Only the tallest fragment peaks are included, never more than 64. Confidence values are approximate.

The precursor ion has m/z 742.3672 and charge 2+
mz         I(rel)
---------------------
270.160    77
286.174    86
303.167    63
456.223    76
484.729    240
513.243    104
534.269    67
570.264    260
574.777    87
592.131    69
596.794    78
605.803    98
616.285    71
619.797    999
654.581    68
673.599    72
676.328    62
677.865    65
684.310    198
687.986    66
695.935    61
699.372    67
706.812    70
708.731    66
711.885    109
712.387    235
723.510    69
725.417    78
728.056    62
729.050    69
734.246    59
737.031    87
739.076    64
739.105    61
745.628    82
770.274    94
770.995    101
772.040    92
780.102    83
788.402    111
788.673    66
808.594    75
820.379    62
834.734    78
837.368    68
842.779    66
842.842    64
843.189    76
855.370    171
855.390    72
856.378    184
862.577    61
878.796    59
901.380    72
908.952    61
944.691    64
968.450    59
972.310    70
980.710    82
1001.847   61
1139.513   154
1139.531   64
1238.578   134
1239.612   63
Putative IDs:
1) GGGGGGGGGGLGGGLGNVLGG (prob. 0.90)
Elemental formula: C59H98N22O23
Theoretical neutral mass: 1482.7175 Da
Share of listed intensity explained: 15%
Bonds covered: 5 of 20
From protein: Calpain small subunit 1 (Capns1, O88456)
Residues: 10-30
Observed mass: 1482.720 Da
Assignments: [(684.310, "b11"), (837.368, "b14-H2O"), (855.370, "b14"), (856.378, "b14 iso1"), (968.450, "b15"), (1139.513, "b17"), (1238.578, "b18")]

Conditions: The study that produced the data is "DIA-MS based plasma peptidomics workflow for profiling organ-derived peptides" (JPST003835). Species: Mus musculus. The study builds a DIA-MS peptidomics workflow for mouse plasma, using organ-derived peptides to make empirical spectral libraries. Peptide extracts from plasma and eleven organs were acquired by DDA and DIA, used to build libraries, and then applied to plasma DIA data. Recorded for this sample: material: cerebellum; extract: endogenous peptide extract. Peptides analyzed as is, no protease digest. These spectra were measured on timsTOF HT.